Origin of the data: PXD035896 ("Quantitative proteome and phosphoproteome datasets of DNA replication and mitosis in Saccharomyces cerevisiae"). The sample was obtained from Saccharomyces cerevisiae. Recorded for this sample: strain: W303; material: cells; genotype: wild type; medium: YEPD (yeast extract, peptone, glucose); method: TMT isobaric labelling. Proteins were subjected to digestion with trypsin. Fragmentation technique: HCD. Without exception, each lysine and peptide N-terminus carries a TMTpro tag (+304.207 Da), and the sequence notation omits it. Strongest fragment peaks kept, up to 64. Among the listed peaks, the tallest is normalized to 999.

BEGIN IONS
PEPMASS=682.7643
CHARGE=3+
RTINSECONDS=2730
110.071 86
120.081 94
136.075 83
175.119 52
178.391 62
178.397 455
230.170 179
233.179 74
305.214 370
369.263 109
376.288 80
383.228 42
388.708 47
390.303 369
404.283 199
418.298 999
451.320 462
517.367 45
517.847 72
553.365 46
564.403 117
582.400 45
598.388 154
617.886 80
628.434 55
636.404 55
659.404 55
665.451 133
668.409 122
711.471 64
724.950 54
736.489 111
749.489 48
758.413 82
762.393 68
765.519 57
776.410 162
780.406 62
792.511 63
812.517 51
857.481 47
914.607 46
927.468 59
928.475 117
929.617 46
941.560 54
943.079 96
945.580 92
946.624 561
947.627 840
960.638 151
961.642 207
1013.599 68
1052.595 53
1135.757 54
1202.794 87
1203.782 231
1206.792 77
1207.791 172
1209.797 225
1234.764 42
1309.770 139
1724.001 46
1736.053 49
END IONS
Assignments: 120.08 is F immonium, 305.21 is intact tag, 369.26 is b1^2, 451.32 is y1, 517.85 is b4^2, 553.37 is b5^2, 598.39 is y2, 617.89 is b6^2, 659.40 is b7-18^2, 668.41 is b7^2, 711.47 is y3, 724.95 is b8^2, 812.52 is y4, 941.56 is y5, 1234.76 is b6, 1309.77 is y9
Best match: KPSLAETLFK
Certainty: high, 99%
Error: +0.2 ppm | Organism: Saccharomyces cerevisiae | Observed mass: 2045.271 Da